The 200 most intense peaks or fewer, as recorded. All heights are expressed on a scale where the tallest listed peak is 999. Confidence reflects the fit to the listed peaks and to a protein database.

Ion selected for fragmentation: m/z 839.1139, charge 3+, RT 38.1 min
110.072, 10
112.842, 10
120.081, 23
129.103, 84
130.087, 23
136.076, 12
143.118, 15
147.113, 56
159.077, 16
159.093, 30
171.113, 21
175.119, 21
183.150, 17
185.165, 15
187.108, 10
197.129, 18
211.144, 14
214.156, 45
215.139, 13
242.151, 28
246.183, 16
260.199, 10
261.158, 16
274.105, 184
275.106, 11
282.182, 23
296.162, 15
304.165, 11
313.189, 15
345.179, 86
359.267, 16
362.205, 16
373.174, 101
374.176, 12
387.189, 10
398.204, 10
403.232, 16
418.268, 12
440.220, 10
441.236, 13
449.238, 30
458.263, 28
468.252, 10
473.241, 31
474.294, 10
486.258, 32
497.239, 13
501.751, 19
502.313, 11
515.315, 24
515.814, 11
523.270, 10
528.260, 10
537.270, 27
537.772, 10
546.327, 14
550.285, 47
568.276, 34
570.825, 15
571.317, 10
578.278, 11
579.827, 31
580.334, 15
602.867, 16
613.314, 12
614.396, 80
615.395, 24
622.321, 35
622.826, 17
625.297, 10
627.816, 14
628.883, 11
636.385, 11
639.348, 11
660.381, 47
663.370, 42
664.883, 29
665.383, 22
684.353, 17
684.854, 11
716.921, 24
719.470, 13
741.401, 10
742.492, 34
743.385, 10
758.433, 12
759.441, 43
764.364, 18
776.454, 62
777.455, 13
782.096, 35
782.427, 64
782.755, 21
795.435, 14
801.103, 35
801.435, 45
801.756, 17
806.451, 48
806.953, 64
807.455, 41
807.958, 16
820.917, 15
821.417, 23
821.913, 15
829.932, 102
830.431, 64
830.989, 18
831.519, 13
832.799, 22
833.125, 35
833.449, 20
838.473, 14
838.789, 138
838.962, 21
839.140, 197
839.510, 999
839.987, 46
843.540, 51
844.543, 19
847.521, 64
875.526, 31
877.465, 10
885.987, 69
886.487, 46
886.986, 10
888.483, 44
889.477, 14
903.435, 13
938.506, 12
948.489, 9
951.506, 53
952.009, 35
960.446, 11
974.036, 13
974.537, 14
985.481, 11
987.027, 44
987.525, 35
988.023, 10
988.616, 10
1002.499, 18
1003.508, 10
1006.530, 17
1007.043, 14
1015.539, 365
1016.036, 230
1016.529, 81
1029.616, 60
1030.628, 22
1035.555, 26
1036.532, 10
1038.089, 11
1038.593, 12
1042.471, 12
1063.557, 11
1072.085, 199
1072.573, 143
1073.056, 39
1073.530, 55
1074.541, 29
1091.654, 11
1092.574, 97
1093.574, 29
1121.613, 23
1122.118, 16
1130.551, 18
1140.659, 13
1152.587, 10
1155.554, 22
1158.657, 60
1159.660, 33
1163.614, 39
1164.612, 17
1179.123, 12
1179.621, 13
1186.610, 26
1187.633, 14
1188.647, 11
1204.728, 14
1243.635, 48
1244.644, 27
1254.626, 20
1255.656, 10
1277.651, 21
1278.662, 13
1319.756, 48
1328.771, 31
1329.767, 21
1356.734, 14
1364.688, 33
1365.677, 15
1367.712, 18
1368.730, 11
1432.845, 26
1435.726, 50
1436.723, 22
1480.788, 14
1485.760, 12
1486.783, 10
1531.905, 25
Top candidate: TGDVIGAMPVRDDEALVLLTSTNK
ID confidence: 99%
Alternatives: none found
Molecular formula: C107H183N29O38S; Share of listed intensity explained: 30%; Bond coverage: 16 of 23; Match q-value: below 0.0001; Source protein: DNA gyrase subunit A (gyrA, Q72G56); Precursor neutral mass: 2514.320 Da; Stretches of unproven order: T1-G2, P9-A15
Peak annotations: y1-H2O 129.103, y1-NH3 130.087, y1 147.113, b2 159.077, y2 261.158, b3 274.105, b3 isotope 275.106, y3-NH3 345.179, y3 362.205, b4 373.174, b4 isotope 374.176, y4 449.238, a5 458.263, b5-H2O 468.252, b5 486.258, y5 550.285, y6 663.370, b15++ 764.364, y7 776.454, y7 isotope 777.455, y8 875.526, y16++ 885.987, y16++ isotope 886.487, y16++ 2nd isotope 886.986, y17++ 951.506, y17++ isotope 952.009, y18++ 987.027, y18++ isotope 987.525, y18++ 2nd isotope 988.023, y9 988.616, y19-H2O++ 1006.530, y19++ 1015.539, y19++ isotope 1016.036, y19++ 2nd isotope 1016.529, y20++ 1072.085, y21++ 1121.613, y21++ isotope 1122.118, y22++ 1179.123, y22++ isotope 1179.621
Likely interfering peptide: QIASNAGFEGSIVVER, 2+, precursor 838.94. Ions: y1 175.119, b2 242.151, y2 304.165, b3 313.189, y3 403.232, y7 759.441, y8 888.483, y9 1035.555, y10 1092.574, y11 1163.614, y12 1277.651, y13 1364.688, y14 1435.726

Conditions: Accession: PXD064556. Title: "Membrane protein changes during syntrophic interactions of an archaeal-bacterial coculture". Organisms in this study: Nitratidesulfovibrio vulgaris str. Hildenborough and Methanococcus maripaludis S2. The sample: material: whole cells; medium: CCMA medium, anaerobic, 37 °C; time: stationary phase. For digestion, trypsin was used. Run on Orbitrap Exploris 480, fragmented with HCD.